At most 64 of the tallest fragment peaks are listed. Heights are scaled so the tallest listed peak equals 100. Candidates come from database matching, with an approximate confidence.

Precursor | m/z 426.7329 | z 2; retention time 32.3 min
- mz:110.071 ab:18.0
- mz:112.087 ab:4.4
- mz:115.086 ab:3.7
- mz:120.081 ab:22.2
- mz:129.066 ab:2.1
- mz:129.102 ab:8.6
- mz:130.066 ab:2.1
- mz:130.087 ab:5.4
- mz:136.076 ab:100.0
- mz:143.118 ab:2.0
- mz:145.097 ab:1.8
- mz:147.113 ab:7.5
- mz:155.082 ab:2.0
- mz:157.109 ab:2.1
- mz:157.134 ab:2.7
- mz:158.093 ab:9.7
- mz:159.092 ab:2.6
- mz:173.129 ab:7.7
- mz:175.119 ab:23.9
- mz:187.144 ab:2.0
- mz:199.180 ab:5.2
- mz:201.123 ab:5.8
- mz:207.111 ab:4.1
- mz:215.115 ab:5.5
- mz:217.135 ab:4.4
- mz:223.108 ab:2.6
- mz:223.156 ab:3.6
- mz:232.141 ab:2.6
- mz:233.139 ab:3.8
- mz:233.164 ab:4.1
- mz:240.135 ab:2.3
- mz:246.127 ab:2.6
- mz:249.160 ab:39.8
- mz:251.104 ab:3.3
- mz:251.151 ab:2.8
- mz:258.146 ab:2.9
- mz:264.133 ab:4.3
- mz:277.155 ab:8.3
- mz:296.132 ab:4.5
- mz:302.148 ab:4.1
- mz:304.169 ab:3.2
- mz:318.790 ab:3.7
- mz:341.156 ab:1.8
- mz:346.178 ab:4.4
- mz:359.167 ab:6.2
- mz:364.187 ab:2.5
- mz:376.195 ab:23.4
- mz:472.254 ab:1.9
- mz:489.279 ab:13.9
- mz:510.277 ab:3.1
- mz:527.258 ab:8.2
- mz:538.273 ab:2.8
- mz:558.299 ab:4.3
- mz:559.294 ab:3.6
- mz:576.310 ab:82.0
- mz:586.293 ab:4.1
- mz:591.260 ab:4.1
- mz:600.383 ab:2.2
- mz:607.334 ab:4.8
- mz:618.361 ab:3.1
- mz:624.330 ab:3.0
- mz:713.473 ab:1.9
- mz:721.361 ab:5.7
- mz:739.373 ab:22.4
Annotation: 175.119: y1; 232.141: y2; 489.279: y5; 576.310: y6; 277.155: b2; 364.187: b3; 157.109: y1-H2O; 158.093: y1-NH3; 215.115: y2-NH3; 302.148: y3-NH3; 472.254: y5-NH3; 558.299: y6-H2O; 346.178: b3-H2O; 249.160: a2; 173.129: int(LS-CO); 201.123: int(LS); 240.135: int(LSG-H2O); 258.146: int(LSG); 112.087: immonium R-NH3; 136.076: immonium Y
Assignment: YLSGISGR
Probability: 0.85
Lower-ranked matches: YLSIGSGR (confidence 0.05); LYSGISGR (confidence 0.05)
The order of two neighbouring residues is in doubt.
Elemental formula: C37H61N11O12 | Share of listed intensity explained: 58% | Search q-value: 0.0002 | Protein match: Cadherin-5 (CDH5, G1SYT1) | Position in protein: 542-549 | Organism: Oryctolagus cuniculus

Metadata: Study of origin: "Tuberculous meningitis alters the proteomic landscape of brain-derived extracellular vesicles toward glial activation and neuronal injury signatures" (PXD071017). The origin of the sample is Oryctolagus cuniculus. Conditions of this sample: material: brain-derived extracellular vesicles. Digestion enzyme: trypsin. Acquired on Orbitrap Exploris 240.